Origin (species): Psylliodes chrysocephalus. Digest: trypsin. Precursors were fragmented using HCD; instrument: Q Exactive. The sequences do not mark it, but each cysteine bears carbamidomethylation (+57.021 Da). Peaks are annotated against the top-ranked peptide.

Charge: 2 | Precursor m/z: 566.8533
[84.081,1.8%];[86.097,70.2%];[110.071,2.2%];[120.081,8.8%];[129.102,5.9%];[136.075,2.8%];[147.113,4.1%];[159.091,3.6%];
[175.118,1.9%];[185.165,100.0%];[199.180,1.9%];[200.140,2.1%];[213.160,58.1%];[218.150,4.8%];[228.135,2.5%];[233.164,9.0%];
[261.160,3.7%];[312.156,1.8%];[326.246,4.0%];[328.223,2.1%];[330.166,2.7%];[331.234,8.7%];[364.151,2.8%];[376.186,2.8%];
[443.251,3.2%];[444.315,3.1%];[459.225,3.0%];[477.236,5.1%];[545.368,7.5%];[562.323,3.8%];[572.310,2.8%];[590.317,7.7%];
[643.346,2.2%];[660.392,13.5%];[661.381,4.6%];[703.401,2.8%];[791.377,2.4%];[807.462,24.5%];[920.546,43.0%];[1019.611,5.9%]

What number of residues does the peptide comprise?
Number of residues: 10.

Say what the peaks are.
147.113 → y1+
218.150 → y2+
331.234 → y3+
444.315 → y4+
545.368 → y5+
660.392 → y6+
807.462 → y7+
920.546 → y8+
1019.611 → y9+
213.160 → b2+
326.246 → b3+
129.102 → y1-H2O+
200.140 → y2-H2O+
185.165 → a2+
233.164 → int LF-CO
261.160 → int LF
312.156 → int DTL-H2O
328.223 → int TLL
330.166 → int DTL
364.151 → int FDT
376.186 → int LFD
443.251 → int DTLL
477.236 → int LFDT
84.081 → imm(K-NH3)
86.097 → imm(L/I)
120.081 → imm(F)

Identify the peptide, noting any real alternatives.
IVLFDTLLAK
Est. probability: 99%
Close rivals: -

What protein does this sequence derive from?
CAAX prenyl protease (PSYICH_LOCUS4900, A0A9P0CI65), residues 268 to 277.

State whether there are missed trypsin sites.
The peptide contains none.

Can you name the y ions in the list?
y1, y2, y3, y4, y5, y6, y7, y8 and y9.